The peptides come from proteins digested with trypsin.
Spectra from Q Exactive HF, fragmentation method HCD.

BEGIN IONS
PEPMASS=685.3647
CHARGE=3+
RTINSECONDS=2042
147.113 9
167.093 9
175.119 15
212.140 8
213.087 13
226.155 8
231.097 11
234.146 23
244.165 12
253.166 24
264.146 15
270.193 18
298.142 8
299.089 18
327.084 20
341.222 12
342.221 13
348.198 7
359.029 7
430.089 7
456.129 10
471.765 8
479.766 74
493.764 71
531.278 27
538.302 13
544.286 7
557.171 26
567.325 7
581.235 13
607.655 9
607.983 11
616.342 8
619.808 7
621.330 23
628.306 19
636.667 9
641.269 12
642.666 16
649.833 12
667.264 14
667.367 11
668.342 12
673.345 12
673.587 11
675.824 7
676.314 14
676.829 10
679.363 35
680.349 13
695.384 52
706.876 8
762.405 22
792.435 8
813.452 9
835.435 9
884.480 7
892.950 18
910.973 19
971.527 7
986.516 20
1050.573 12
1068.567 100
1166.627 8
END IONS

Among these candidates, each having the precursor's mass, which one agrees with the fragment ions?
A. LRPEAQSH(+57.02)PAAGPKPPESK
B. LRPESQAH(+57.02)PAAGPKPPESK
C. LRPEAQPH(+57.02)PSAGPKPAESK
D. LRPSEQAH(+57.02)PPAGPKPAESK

C, that is, LRPEAQPH(+57.02)PSAGPKPAESK.

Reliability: 0.90
Ion assignments: 147.11 -> y(1); 175.12 -> b(3)-H2O 2+; 226.16 -> int PK; 234.15 -> y(2); 253.17 -> b(2)-NH3; 270.19 -> b(2); 298.14 -> int PEA; 348.20 -> b(6) 2+; 493.76 -> b(8) 2+; 531.28 -> y(5); 538.30 -> int PSAGPK; 567.33 -> b(5); 621.33 -> b(11) 2+; 649.83 -> b(12) 2+; 679.36 -> precursor-H2O 3+; 680.35 -> y(13) 2+; 695.38 -> b(6); 762.41 -> b(14) 2+; 792.44 -> b(7); 813.45 -> y(8); 884.48 -> y(9); 892.95 -> y(17) 2+; 910.97 -> b(17) 2+; 971.53 -> y(10); 986.52 -> b(8); 1050.57 -> y(11)-H2O; 1068.57 -> y(11)